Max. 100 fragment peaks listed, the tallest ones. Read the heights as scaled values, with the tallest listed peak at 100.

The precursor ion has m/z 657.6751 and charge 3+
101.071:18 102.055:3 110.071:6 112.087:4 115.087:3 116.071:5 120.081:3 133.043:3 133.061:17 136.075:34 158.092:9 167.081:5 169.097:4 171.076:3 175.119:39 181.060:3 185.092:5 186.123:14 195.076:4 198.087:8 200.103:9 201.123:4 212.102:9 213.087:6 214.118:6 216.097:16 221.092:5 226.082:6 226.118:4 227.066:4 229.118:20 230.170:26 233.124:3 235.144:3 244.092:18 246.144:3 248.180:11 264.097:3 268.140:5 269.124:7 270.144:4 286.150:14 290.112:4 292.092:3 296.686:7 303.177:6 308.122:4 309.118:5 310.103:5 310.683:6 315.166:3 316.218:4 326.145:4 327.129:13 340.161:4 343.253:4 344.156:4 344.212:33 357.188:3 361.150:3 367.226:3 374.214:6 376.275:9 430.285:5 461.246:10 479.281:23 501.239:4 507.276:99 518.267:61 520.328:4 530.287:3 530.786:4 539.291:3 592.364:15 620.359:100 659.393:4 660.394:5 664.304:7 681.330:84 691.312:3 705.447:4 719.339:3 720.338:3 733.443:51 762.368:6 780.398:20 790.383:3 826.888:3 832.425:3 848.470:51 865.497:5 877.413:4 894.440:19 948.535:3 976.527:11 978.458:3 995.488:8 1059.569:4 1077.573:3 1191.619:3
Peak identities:
175.119	y1
303.177	y2
374.214	y3
461.246	y4
518.267	y5
681.330	y6
780.398	y7
894.440	y8
995.488	y9
344.212	b1
507.276	b2
620.359	b3
733.443	b4
848.470	b5
976.527	b6
1077.573	b7
1191.619	b8
158.092	y1-17
286.150	y2-17
357.188	y3-17
501.239	y5-17
664.304	y6-17
877.413	y8-17
978.458	y9-17
1059.569	b7-18
316.218	a1
479.281	a2
592.364	a3
705.447	a4
948.535	a6
186.123	internal NV-28
198.087	internal TN-18
200.103	internal AQ
201.123	internal LD-28
214.118	internal NV
216.097	internal TN
221.092	internal YG
229.118	internal LD
244.092	internal DQ
290.112	internal YGS-18
308.122	internal YGS
315.166	internal TNV
326.145	internal QTN-18
344.156	internal QTN
101.071	imm. Q
112.087	imm. R-17
136.075	imm. Y
230.170	cleaved tag
Sequence: [TMT6plex]-NYILDQTNVYGSAQR, probability 0.99
Chemical formula: C83[13C]4H136N23[15N]O28
Share of listed intensity explained: 78%
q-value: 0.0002
Protein match: Heterogeneous nuclear ribonucleoprotein U-like protein 1 (Hnrnpul1, Q8VDM6)
Taxon: Mus musculus
Observed mass: 1970.003 Da

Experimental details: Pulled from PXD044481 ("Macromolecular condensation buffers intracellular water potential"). Species sampled: Mus musculus. The sample: material: primary lung fibroblasts; tmt channels: control, hypoosmotic, hyperosmotic, low temperature, high temperature (duplicates) mixed in one run. Protease: trypsin. Setup: Q Exactive, HCD.